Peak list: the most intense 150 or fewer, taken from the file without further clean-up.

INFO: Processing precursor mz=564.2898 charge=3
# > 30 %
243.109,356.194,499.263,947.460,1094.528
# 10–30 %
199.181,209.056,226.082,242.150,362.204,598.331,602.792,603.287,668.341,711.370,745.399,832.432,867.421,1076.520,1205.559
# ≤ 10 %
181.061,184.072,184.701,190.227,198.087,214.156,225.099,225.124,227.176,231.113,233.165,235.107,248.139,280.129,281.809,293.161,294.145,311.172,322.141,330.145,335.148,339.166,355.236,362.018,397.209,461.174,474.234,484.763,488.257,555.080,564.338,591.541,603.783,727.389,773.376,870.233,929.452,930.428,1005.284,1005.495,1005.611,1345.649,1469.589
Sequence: NQILQFN[Deamidated]SFVHSQK (very high, 99%)
PTMs: deamidation on N7
Chemical formula: C76H115N21O23
Theoretical neutral mass: 1689.8475 Da
Precursor mass error: +0.1 ppm
Share of listed intensity explained: 69%
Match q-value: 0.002
Species: Saccharomyces cerevisiae
Measured neutral mass: 1689.848 Da
Fragment assignments: 1094.528 is y9 | 243.109 is b2 | 947.460 is y8 | 499.263 is y4 | 356.194 is b3 | 832.432 is y7 | 603.287 is y10-NH3(2+) | 226.082 is b2-NH3 | 242.150 is internal QI | 602.792 is y10-H2O(2+) | 362.204 is y3 | 598.331 is y5 | 199.181 is internal IL-CO | 668.341 is y11(2+) | 1205.559 is y10-NH3 | 745.399 is y6 | 474.234 is y8(2+) | 603.783 is y10-NH3(2+)+i | 339.166 is b3-NH3 | 227.176 is internal IL | 214.156 is internal QI-CO | 355.236 is internal QIL | 225.099 is b2-H2O | 930.428 is y8-NH3 | 235.107 is internal SF

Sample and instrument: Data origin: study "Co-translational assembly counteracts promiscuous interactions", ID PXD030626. The sample is from Saccharomyces cerevisiae. Conditions of this sample: material: affinity pull-down eluate. enzyme=trypsin. What were the spectra measured on? Orbitrap Fusion Lumos. Note that fragments of known charge are reported as if singly charged.